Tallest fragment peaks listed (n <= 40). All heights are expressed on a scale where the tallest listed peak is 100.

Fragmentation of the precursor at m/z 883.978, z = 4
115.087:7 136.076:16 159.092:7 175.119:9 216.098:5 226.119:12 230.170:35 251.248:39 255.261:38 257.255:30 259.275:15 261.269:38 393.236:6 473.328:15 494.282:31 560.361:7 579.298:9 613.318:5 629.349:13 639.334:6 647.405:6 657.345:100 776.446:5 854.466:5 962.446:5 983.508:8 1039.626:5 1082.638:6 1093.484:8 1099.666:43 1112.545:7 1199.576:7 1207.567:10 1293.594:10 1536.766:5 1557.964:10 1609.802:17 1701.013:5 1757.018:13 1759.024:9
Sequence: (tmt)-YTYPQTESQEYGWITK(tmt)PLIEK(tmt)DR
Reliability: confident, 99%
PTMs: a TMT 6/10/11-plex tag on the N-terminus, a TMT 6/10/11-plex tag on K16 and a TMT 6/10/11-plex tag on K21; Elemental formula: C154[13C]12H253N34[15N]3O47; Bond coverage: 11 of 22; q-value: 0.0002; Taxon: Mytilus galloprovincialis
Identified fragments:
115.087 7 unassigned
136.076 16 Imm-Y
159.092 7 Imm-W
175.119 9 y1+
216.098 5 int(SQ)
226.119 12 int(PQ)
230.170 35 intact tag
251.248 39 unassigned
255.261 38 unassigned
257.255 30 unassigned
259.275 15 unassigned
261.269 38 unassigned
393.236 6 b1+
473.328 15 unassigned
494.282 31 b2+
560.361 7 unassigned
579.298 9 unassigned
613.318 5 unassigned
629.349 13 a3+
639.334 6 b3-H2O+
647.405 6 y3+
657.345 100 b3+
776.446 5 y4+
854.466 5 unassigned
962.446 5 unassigned
983.508 8 b6+
1039.626 5 unassigned
1082.638 6 y7-NH3+
1093.484 8 unassigned
1099.666 43 y7+
1112.545 7 b7+
1199.576 7 b8+
1207.567 10 unassigned
1293.594 10 unassigned
1536.766 5 unassigned
1557.964 10 y9+
1609.802 17 unassigned
1701.013 5 unassigned
1757.018 13 unassigned
1759.024 9 unassigned
Probably co-isolated: (tmt)-FSDGYYMLSPK(tmt), 2+, precursor 883.47. Ions: 473.328 is y2+; 560.361 is y3+; 579.298 is b3+; 962.446 is b6+; 1093.484 is b7+; 1293.594 is b9+

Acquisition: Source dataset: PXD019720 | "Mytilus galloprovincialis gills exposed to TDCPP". The sample was sourced from Mytilus galloprovincialis. The sample: run type: fraction series; material: gills; mixed conditions: control, solvent control (acetone) and TDCPP 10 µg/L at 7 and 28 days; extract: high pH reversed-phase peptide fraction; fraction: fraction 6. The proteins were cleaved with trypsin. These spectra were measured on LTQ Orbitrap Elite.